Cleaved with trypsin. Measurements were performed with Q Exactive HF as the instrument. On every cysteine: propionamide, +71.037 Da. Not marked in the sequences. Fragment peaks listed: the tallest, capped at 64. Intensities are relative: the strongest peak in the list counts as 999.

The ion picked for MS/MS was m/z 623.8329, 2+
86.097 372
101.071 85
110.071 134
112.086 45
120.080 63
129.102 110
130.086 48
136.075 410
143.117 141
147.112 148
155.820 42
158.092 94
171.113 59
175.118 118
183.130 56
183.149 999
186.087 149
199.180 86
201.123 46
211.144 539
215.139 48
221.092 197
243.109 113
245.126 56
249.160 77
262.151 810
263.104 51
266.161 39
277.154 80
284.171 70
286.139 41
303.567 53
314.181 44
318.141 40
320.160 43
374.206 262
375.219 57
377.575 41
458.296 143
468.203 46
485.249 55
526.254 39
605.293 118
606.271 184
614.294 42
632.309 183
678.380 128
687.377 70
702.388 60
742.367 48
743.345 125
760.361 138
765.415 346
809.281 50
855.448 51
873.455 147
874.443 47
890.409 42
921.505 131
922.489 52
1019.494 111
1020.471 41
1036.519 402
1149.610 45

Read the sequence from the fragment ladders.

The neutral mass is 1245.651 Da for the 2+ precursor at m/z 623.8329.

Reading the y ions from the C-terminus, with water plus a proton (19.018) as the start:
y1 147.112: +128.094 = K
y2 284.171: +137.059 = H
y4 485.249: +201.078 = a gap (could be N + S, in either order)
y5 632.309: +147.060 = F
y7 873.455: +241.146 = a gap (could be L/I + Q, in either order)
y8 1036.519: +163.064 = Y
y9 1149.610: +113.091 = L/I
Difference between MH+ and the last y ion: 97.05 = P

The b-ion series, read from the N-terminus, with a start of 1.007 (one proton):
b2 211.144: +210.137 = a gap (could be L/I + P, in either order)
b3 374.206: +163.062 = Y

Combined: PLY[gap 241.146]F[gap 201.078]HK. These steps give only the mass of each gap. Any L could be I.

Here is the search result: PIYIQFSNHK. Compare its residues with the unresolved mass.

The gap of 241.146 is IQ, calculated 241.143.
The gap of 201.078 is SN, calculated 201.075.
Calculated mass 1245.651 Da; observed 1245.651 Da.

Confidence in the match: 0.99
Marked peaks: L/I immonium 86.097, Q immonium 101.071, H immonium 110.071, F immonium 120.080, y1-H2O 129.102, y1-NH3 130.086, Y immonium 136.075, y1 147.112, a2 183.149, b2 211.144, int IY-CO 249.160, y2-H2O 266.161, int IY 277.154, y2 284.171, b3 374.206, y4 485.249, y5 632.309, y6-H2O 742.367, y6-NH3 743.345, y7-H2O 855.448, y7 873.455, y8-NH3 1019.494, y8 1036.519, y9 1149.610